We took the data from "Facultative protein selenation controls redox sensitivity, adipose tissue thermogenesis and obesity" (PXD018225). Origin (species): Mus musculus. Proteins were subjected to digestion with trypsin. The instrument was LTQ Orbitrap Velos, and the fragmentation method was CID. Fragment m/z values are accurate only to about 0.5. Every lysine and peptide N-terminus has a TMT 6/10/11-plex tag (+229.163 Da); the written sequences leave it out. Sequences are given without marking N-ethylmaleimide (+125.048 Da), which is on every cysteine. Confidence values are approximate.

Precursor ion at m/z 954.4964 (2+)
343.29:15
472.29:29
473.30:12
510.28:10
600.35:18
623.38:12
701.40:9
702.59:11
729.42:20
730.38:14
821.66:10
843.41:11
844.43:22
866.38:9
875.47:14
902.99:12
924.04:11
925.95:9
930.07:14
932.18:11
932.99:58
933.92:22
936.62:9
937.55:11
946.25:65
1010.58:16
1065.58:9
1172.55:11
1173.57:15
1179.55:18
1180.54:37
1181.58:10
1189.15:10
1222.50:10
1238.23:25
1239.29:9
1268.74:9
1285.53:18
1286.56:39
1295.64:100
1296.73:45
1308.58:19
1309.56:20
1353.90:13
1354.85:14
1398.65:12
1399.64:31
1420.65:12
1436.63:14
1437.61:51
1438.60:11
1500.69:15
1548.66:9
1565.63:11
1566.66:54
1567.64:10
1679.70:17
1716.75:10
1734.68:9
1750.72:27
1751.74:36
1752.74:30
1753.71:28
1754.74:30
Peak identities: {"y4+": 510.28, "y5+": 623.38, "y8+": 1065.58, "y9+": 1179.55, "y10+": 1308.58, "y11+": 1436.63, "y12+": 1565.63, "b1+": 343.29, "b2+": 472.29, "b3+": 600.35, "b4+": 729.42, "b5+": 843.41, "b7+": 1172.55, "b8+": 1285.53, "b9+": 1398.65, "y12-NH3+": 1548.66, "b12-NH3+": 1716.75, "a4+": 701.40, "b2+ 13C": 473.30}
Best candidate: LEQENCTLLTSFR
Reliability: confident
Mass error: +6.3 ppm
Matched intensity: 21%
Cleavages seen: 8 of 12
Taxon: Mus musculus
Neutral mass: 1906.978 Da
Order not shown by the fragments: C6-T7, T10-R13